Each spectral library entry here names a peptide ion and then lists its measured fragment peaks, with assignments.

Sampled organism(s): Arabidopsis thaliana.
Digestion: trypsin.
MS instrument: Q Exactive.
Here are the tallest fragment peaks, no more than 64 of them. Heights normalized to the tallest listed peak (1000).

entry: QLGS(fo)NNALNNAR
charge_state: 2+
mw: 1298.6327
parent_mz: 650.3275
mz: [120.082, 129.067, 129.103, 130.087, 136.076, 141.066, 147.114, 158.093, 167.094, 173.129, 175.120, 183.114, 185.093, 195.090, 196.145, 197.129, 201.124, 214.156, 218.151, 224.140, 225.124, 228.135, 242.151, 244.166, 246.157, 254.152, 282.147, 310.178, 313.225, 341.220, 351.169, 359.030, 360.200, 384.118, 391.201, 457.220, 474.244, 510.234, 534.311, 585.334, 587.330, 597.309, 608.238, 618.318, 625.258, 631.332, 632.313, 633.308, 640.345, 641.324, 658.367, 696.296, 755.379, 772.415, 781.355, 869.431, 886.454, 917.459, 968.453, 1001.490, 1012.501, 1041.481, 1058.501, 1061.561]
height: [108, 131, 328, 132, 248, 55, 228, 54, 106, 53, 568, 106, 57, 236, 401, 445, 60, 591, 154, 200, 231, 136, 154, 52, 54, 107, 51, 186, 127, 51, 55, 188, 194, 100, 56, 112, 517, 93, 206, 131, 555, 140, 50, 106, 120, 114, 123, 178, 95, 655, 420, 170, 49, 255, 58, 51, 125, 60, 56, 106, 250, 131, 1000, 140]
annotation: [null, null, null, null, null, null, null, "y1-NH3", null, null, "y1", null, null, null, null, null, null, "a2", null, "b2-H2O", "b2-NH3", "int LN", "b2", null, "y2", null, "b3-NH3", null, null, null, null, null, "y3", null, null, "y4-NH3", "y4", "b5-H2O", null, null, "y5", null, null, null, "b6-NH3", null, null, null, null, "prec-H2O^2", "y6", "b7-NH3", "y7-NH3", "y7", null, "y8-NH3", "y8", null, null, "y9", null, "y10-NH3", "y10", null]
Confidence: very likely